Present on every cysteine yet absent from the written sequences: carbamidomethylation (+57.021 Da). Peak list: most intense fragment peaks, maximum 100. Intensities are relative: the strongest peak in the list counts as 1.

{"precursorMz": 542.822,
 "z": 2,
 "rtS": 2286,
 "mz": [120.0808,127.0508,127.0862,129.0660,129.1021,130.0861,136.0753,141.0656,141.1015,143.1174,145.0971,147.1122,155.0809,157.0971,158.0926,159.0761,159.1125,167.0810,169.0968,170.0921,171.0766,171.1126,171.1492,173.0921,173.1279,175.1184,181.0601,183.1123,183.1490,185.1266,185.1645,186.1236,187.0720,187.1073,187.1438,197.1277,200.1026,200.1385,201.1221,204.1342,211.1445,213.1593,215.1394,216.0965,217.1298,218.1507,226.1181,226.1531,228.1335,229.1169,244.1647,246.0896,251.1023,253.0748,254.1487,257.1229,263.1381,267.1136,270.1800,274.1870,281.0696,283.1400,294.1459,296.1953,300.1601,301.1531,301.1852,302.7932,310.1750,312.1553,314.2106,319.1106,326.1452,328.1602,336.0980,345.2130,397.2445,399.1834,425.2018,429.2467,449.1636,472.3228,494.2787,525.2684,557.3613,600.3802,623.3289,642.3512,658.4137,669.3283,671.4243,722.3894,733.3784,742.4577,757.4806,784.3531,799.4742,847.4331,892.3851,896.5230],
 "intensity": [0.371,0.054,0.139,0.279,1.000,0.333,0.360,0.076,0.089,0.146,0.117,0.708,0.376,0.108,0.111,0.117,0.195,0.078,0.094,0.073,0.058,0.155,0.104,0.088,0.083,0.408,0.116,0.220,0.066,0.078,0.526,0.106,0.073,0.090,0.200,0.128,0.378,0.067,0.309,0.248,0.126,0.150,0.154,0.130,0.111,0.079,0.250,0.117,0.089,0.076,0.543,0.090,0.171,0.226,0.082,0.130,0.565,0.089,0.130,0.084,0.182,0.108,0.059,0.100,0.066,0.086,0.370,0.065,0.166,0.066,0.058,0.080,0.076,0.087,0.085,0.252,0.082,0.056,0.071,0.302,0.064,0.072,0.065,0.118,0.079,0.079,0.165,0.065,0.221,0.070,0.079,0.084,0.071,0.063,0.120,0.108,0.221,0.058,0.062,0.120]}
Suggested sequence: AGAQVTLVTPK (confidence 99%)
PTMs: none; Explained intensity: 26%; Order not fixed by the main ion series: A1-G2, L7-V8
Interpreted peaks:
147.1122 y1+
244.1647 y2+
345.2130 y3+
557.3613 y5+
658.4137 y6+
757.4806 y7+
129.0660 b2+
200.1026 b3+
328.1602 b4+
129.1021 y1-H2O+
130.0861 y1-NH3+
226.1531 y2-H2O+
270.1800 y5-H2O++

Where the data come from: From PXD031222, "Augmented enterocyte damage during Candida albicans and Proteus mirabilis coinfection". Species in the dataset: Candida albicans and Proteus mirabilis HI4320. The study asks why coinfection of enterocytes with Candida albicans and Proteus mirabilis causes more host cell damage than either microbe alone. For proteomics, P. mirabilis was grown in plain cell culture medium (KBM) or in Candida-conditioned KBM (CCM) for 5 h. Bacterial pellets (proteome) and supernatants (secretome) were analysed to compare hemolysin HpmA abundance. Experimental condition: strain: HI4320; medium: KBM cell culture medium; treatment: none (unconditioned medium); time: 5 h. Protease: trypsin. The peptides were measured on Q Exactive HF.